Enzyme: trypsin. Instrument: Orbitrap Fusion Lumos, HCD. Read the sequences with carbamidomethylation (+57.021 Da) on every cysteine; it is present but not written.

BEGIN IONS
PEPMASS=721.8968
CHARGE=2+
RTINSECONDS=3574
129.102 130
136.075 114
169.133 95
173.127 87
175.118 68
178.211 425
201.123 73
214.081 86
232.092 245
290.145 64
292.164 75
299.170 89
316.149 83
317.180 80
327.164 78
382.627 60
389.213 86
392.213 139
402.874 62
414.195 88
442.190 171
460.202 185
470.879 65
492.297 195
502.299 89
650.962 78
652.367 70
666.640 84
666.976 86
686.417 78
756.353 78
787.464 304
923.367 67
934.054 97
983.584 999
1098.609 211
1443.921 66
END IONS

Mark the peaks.
- y1, 175.118
- y2, 290.145
- y3, 389.213
- y4, 502.299
- y6, 686.417
- y7, 787.464
- y9, 983.584
- y9++, 492.297
- y10, 1098.609
- b3, 232.092
- b5, 460.202
- b3-H2O, 214.081
- b4-H2O, 327.164
- b5-H2O, 442.190
- SL-CO internal, 173.127
- SL internal, 201.123
- SLD internal, 316.149

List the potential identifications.
1. SGSLDPVTALLVDR (prob. 0.99)

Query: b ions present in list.
b3 and b5.

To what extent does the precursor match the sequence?
We calculate m/z 721.8961, so the error is +1.0 ppm.